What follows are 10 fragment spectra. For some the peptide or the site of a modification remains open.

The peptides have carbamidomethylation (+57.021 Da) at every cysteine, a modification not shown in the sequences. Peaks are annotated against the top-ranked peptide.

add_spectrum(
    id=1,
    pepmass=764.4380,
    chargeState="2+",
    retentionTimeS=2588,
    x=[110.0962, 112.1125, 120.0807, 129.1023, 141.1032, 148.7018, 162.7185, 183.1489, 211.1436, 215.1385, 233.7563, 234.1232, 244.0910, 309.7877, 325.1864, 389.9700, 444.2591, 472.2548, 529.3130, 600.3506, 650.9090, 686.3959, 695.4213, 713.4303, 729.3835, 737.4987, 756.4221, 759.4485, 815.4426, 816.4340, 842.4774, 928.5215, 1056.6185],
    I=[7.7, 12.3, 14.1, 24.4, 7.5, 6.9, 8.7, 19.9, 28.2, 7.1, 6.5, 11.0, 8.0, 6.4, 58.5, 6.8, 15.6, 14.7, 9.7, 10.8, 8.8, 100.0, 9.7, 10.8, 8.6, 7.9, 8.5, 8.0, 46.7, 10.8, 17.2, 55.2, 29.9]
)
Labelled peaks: 686.3959 is y6, 815.4426 is y7 +E, 928.5215 is y8 +I, 1056.6185 is y9 +K, 211.1436 is b2 +[Delta:H(2)C(2)]-IA, 325.1864 is b3 +N, 472.2548 is b4 +F, 600.3506 is b5 +K, 713.4303 is b6 +I, 842.4774 is b7 +E, 695.4213 is b6-H2O, 112.1125 is a1, 183.1489 is a2, 444.2591 is a4, 120.0807 is immonium F
Suggested sequence: [Delta:H(2)C(2)]-IANFKIEPPGLFR
Probability: 90%
Mass error: +0.3 ppm
Protein's organism: Homo sapiens
Residues whose order the peaks leave open: I1-A2, P8-R13

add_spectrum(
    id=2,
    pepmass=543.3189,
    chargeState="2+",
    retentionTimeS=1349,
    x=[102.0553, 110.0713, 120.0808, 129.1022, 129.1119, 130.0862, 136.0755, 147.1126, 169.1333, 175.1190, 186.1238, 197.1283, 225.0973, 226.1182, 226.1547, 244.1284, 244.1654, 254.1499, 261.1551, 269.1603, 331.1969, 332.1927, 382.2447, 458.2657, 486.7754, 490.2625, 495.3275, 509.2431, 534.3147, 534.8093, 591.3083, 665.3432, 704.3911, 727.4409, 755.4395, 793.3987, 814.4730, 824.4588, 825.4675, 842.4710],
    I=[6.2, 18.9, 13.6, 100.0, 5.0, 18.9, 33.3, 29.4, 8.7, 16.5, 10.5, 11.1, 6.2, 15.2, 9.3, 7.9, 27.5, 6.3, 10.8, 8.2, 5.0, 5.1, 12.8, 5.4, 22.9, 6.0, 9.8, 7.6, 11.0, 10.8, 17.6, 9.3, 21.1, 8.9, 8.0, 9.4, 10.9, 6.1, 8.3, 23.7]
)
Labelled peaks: 147.1126 is y1 +K, 261.1551 is y2 +N, 332.1927 is y3 +A, 490.2625 is y5 +GT, 591.3083 is y6 +T, 704.3911 is y7 +L, 197.1283 is b2 +[Delta:H(2)C(2)]-LG, 254.1499 is b3 +G, 382.2447 is b4 +K, 495.3275 is b5 +L, 129.1022 is y1-H2O, 130.0862 is y1-NH3, 244.1284 is y2-NH3, 814.4730 is y8-H2O, 169.1333 is a2, 226.1547 is a3, 534.3147 is prec-H2O^2, 534.8093 is prec-NH3^2
Suggested sequence: [Delta:H(2)C(2)]-LGGKLTGTANK
Probability: 75%

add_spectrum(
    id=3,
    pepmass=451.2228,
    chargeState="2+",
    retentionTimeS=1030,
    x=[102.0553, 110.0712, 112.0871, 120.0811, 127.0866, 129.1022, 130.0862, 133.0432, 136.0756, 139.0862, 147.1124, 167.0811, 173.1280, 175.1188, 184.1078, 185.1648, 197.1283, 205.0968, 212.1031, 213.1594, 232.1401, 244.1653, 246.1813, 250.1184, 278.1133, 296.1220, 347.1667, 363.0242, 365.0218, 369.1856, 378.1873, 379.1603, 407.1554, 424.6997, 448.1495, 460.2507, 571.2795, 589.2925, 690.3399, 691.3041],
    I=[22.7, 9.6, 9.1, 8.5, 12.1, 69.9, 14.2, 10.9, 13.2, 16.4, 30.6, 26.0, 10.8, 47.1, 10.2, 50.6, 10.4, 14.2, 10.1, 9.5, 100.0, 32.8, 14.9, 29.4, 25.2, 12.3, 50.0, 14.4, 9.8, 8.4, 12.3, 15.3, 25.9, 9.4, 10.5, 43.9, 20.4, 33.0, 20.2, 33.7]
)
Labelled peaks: 175.1188 is y1 +R, 232.1401 is y2 +G, 347.1667 is y3 +D, 460.2507 is y4 +I, 589.2925 is y5 +E, 690.3399 is y6 +T, 212.1031 is b2 +[Delta:H(2)C(2)]-QG, 571.2795 is y5-H2O, 296.1220 is b3-NH3, 127.0866 is a1, 184.1078 is a2, 102.0553 is immonium E, 112.0871 is immonium R-NH3
Suggested sequence: [Delta:H(2)C(2)]-QGTEIDGR
Probability: 85%
Mass error: +1.0 ppm
Protein's organism: Homo sapiens
Residues whose order the peaks leave open: Q1-G2

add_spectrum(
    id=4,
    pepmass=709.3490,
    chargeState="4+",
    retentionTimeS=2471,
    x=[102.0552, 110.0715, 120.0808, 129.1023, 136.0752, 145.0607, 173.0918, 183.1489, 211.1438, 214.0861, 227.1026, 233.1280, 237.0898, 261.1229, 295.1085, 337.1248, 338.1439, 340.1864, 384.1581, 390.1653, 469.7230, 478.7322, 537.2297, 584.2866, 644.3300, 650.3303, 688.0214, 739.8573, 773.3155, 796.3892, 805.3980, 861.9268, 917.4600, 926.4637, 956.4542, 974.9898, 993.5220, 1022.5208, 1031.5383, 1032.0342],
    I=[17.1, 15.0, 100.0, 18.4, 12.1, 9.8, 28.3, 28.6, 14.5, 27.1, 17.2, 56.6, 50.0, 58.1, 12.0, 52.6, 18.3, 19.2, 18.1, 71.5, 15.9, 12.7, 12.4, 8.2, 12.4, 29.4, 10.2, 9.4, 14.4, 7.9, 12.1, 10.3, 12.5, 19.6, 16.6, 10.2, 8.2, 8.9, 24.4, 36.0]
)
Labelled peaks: 237.0898 is y2 +M[Oxidation]A, 384.1581 is y3 +F, 773.3155 is y6 +PYE, 338.1439 is b3 +EAH, 584.2866 is b5 +FV, 956.4542 is b8 +RTN[Deamidated], 478.7322 is b8^2, 805.3980 is b14^2, 926.4637 is b16^2 +LE, 974.9898 is b17^2 +P, 650.3303 is b17^3, 1031.5383 is b18^2 +I, 688.0214 is b18^3, 469.7230 is b8-H2O^2, 739.8573 is b13-H2O^2, 796.3892 is b14-H2O^2, 917.4600 is b16-H2O^2, 1022.5208 is b18-H2O^2, 102.0552 is a1, 173.0918 is a2, 183.1489 is internal-PI-CO, 211.1438 is internal-PI, 227.1026 is internal-EP, 233.1280 is internal-PY-CO, 261.1229 is internal-PY, 295.1085 is internal-FM[Oxidation], 340.1864 is internal-PEL, 390.1653 is internal-PYE, 537.2297 is internal-PYEF, 110.0715 is immonium H, 120.0808 is immonium F, 136.0752 is immonium Y, 1032.0342 is b18^2 iso1
Suggested sequence: EAHFVRTN[Deamidated]GKEPELLEPIPYEFM[Oxidation]A
Probability: 85%
Mass error: +1.3 ppm
Protein's organism: Homo sapiens
Residues whose order the peaks leave open: E1-H3, F4-V5, R6-N8, G9-L14, L15-E16, P19-E21, M23-A24

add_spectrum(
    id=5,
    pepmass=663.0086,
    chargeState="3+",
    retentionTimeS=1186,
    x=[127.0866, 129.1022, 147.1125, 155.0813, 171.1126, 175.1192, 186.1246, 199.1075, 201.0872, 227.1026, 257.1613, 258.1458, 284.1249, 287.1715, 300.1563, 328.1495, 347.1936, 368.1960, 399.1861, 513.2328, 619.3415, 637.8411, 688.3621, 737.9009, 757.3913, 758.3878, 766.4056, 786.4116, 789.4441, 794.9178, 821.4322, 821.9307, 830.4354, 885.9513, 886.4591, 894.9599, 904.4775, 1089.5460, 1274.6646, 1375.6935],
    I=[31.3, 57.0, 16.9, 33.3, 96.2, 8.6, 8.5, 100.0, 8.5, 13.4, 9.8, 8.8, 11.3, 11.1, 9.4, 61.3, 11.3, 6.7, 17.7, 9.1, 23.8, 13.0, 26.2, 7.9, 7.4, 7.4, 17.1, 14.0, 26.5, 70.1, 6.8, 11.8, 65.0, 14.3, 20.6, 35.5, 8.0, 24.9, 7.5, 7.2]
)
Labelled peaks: 147.1125 is y1 +K, 347.1936 is y3 +AE, 619.3415 is y6 +GSK, 789.4441 is y8 +GI, 904.4775 is y9 +D, 1089.5460 is y11 +GQ, 1274.6646 is y13 +GK, 637.8411 is y13^2, 688.3621 is y14^2 +T, 737.9009 is y15^2 +V, 766.4056 is y16^2 +G, 794.9178 is y17^2 +G, 830.4354 is y18^2 +A, 894.9599 is y19^2 +E, 199.1075 is b2 +[Delta:H(2)C(2)]-TA, 328.1495 is b3 +E, 399.1861 is b4 +A, 513.2328 is b6 +GG, 129.1022 is y1-H2O, 258.1458 is y2-H2O, 886.4591 is y9-H2O, 757.3913 is y16-H2O^2, 786.4116 is y17-NH3^2, 821.4322 is y18-H2O^2, 821.9307 is y18-NH3^2, 885.9513 is y19-H2O^2, 171.1126 is a2, 300.1563 is a3, 186.1246 is internal-GK, 201.0872 is internal-AE, 287.1715 is internal-TGK
Suggested sequence: [Delta:H(2)C(2)]-TAEAGGVTGKGQDGIGSKAEK
Probability: 80%

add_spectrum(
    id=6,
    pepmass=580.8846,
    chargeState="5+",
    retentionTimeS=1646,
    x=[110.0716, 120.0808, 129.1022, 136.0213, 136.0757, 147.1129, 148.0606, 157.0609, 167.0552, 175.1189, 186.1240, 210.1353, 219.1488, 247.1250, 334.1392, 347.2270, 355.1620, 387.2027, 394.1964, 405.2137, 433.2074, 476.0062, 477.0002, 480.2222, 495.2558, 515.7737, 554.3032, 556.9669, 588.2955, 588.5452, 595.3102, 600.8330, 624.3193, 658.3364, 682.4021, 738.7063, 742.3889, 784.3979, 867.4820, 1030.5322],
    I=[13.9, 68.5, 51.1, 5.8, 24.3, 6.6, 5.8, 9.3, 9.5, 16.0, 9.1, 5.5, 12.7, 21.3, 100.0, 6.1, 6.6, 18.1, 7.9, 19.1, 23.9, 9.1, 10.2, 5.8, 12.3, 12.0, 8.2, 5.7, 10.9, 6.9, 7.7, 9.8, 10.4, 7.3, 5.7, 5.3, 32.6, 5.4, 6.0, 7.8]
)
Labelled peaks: 175.1189 is y1 +R, 554.3032 is y4 +EIH, 682.4021 is y5 +K, 867.4820 is y7 +GQ, 1030.5322 is y8 +Y, 515.7737 is y8^2, 600.8330 is y10^2 +AV, 658.3364 is y11^2 +D, 742.3889 is y13^2 +PA, 495.2558 is y13^3, 556.9669 is y15^3 +GK, 595.3102 is y16^3 +N[Deamidated], 624.3193 is y17^3 +S, 355.1620 is internal-PADA, 110.0716 is immonium H, 136.0757 is immonium Y
Suggested sequence: NSSYVHGGLDSN[Deamidated]GKPADAVYGQKEIHR
Probability: 55%
Other contenders: N[Deamidated]SSYVHGGLDSNGKPADAVYGQKEIHR (confidence 20%)
The doubt is over which residue is modified.

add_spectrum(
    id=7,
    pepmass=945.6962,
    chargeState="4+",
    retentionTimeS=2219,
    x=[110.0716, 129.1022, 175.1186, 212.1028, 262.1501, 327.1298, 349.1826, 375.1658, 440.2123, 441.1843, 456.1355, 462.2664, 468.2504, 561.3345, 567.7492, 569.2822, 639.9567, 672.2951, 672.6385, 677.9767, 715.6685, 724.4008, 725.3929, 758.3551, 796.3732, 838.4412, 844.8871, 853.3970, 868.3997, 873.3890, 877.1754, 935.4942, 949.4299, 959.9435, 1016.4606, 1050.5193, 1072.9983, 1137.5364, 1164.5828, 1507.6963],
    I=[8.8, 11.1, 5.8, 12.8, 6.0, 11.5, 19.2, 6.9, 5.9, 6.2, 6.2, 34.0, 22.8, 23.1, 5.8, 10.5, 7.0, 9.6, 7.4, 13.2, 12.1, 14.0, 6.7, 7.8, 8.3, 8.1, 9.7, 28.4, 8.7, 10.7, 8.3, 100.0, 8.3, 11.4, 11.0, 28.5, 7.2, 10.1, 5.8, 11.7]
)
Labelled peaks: 175.1186 is y1 +R, 262.1501 is y2 +S, 349.1826 is y3 +S, 462.2664 is y4 +L, 561.3345 is y5 +V, 724.4008 is y6 +Y, 838.4412 is y7 +N, 935.4942 is y8 +P, 468.2504 is y8^2, 1050.5193 is y9 +D, 1507.6963 is y14, 441.1843 is b4, 569.2822 is b5 +K, 868.3997 is b8 +PSD, 567.7492 is b10^2 +EH, 796.3732 is b14^2, 853.3970 is b15^2 +N, 639.9567 is b17^3 +PD, 1016.4606 is b18^2 +N, 677.9767 is b18^3, 1072.9983 is b19^2 +L, 715.6685 is b19^3, 758.3551 is b20^3 +Q, 844.8871 is b15-NH3^2, 212.1028 is internal-NP, 327.1298 is internal-NPD, 375.1658 is internal-PNY, 440.2123 is internal-DLNP, 110.0716 is immonium H
Suggested sequence: [Delta:H(2)C(2)]-HGGYKPSDEHKTDLNPDNLQGGDDLDPNYVLSSR
Probability: 85%
Mass error: +2.6 ppm
Protein's organism: Homo sapiens
Residues whose order the peaks leave open: H1-Y4, P6-D8, E9-H10, K11-L14, P16-D17, G21-L25

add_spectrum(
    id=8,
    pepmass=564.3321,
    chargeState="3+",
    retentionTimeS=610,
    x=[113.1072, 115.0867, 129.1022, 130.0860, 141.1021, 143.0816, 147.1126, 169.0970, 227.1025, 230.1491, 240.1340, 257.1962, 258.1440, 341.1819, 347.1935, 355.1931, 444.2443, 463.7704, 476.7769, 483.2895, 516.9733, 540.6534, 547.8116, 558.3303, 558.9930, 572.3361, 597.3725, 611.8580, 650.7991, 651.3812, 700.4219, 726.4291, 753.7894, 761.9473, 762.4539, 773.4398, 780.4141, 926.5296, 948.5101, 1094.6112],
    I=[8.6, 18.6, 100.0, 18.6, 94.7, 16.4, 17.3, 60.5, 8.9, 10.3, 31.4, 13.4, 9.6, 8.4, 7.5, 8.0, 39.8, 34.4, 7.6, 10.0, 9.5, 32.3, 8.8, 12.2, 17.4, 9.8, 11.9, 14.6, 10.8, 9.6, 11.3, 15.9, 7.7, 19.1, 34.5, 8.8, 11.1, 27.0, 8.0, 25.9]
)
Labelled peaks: 147.1126 is y1 +K, 347.1935 is y3 +AE, 444.2443 is y4 +P, 572.3361 is y5 +K, 700.4219 is y6 +K, 926.5296 is y8 +PE, 463.7704 is y8^2, 1094.6112 is y10 +PA, 547.8116 is y10^2, 611.8580 is y11^2 +K, 726.4291 is y13^2 +TK, 761.9473 is y14^2 +A, 169.0970 is b2 +[Delta:H(2)C(2)]-AA, 240.1340 is b3 +A, 341.1819 is b4 +T, 597.3725 is b6 +KK, 129.1022 is y1-H2O, 130.0860 is y1-NH3, 258.1440 is y2-H2O, 141.1021 is a2, 558.3303 is prec-H2O^3, 115.0867 is internal-AA-CO, 143.0816 is internal-AA, 227.1025 is internal-PE, 230.1491 is internal-TK, 257.1962 is internal-KK, 483.2895 is internal-PEKK, 651.3812 is internal-PAPEKK, 762.4539 is y14^2 iso1
Suggested sequence: [Delta:H(2)C(2)]-AAATKKPAPEKKPAEK
Probability: 85%
Mass error: -1.9 ppm
Protein's organism: Homo sapiens
Residues whose order the peaks leave open: A1-A2, P7-A8, P9-E10, A14-E15

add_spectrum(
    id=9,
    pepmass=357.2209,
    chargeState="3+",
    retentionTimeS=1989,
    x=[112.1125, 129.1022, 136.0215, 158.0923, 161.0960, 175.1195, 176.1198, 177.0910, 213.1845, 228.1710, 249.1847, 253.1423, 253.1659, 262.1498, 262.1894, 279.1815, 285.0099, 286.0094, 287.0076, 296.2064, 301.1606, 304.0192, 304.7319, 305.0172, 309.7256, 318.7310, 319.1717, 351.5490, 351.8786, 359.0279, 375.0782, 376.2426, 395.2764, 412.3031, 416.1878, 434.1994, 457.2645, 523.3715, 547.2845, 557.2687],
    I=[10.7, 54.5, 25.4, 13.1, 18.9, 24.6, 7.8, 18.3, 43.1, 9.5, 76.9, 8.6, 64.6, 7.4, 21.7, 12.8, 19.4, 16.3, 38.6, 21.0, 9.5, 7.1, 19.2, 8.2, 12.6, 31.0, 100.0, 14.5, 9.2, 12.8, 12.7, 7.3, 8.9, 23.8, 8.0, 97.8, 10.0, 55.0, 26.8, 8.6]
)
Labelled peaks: 175.1195 is y1 +R, 262.1498 is y2 +S, 319.1717 is y3 +G, 434.1994 is y4 +D, 547.2845 is y5 +L, 296.2064 is b2 +[Delta:H(2)C(2)]-IR, 395.2764 is b3 +V, 523.3715 is b4 +K, 262.1894 is b4^2, 318.7310 is b5^2 +L, 376.2426 is b6^2 +D, 158.0923 is y1-NH3, 301.1606 is y3-H2O, 416.1878 is y4-H2O, 457.2645 is y8-NH3^2, 279.1815 is b2-NH3, 309.7256 is b5-H2O^2, 112.1125 is a1, 351.5490 is prec-NH3^3, 228.1710 is internal-VK
Suggested sequence: [Delta:H(2)C(2)]-IRVKLDGSR
Probability: 85%
Mass error: +0.5 ppm
Protein's organism: Homo sapiens
Residues whose order the peaks leave open: I1-R2

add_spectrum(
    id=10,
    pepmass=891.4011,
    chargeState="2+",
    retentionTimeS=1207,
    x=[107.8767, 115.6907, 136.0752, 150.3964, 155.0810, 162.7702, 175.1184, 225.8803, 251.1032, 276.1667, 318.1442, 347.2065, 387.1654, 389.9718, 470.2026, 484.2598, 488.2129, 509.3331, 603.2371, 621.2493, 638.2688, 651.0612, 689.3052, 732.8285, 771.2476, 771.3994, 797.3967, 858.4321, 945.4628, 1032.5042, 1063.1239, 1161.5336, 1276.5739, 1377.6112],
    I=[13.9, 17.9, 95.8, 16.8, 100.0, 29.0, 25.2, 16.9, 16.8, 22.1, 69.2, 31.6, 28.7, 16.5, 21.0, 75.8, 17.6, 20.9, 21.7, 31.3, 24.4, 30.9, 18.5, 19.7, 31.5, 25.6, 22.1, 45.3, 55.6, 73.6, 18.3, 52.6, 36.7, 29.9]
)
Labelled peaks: 175.1184 is y1 +R, 276.1667 is y2 +T, 347.2065 is y3 +A, 484.2598 is y4 +H, 771.3994 is y7 +SSL, 858.4321 is y8 +S, 945.4628 is y9 +S, 1032.5042 is y10 +S, 1161.5336 is y11 +E, 1276.5739 is y12 +D, 1377.6112 is y13 +T, 689.3052 is y13^2, 732.8285 is y14^2 +S, 155.0810 is b2 +[Delta:H(2)C(2)]-AG, 318.1442 is b3 +Y, 621.2493 is b6 +STD, 387.1654 is b4-H2O, 488.2129 is b5-H2O, 603.2371 is b6-H2O, 251.1032 is internal-YS, 136.0752 is immonium Y
Suggested sequence: [Delta:H(2)C(2)]-AGYSTDESSSSSLHATR
Probability: 90%
Mass error: +0.7 ppm
Protein's organism: Homo sapiens
Residues whose order the peaks leave open: A1-G2, S11-L13

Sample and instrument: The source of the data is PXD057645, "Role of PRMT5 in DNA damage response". Sample organism: Homo sapiens. Experimental condition: treatment: untreated. Protein cleavage by trypsin. The measurements used Orbitrap Exploris 240 as the mass spectrometer and HCD for fragmentation.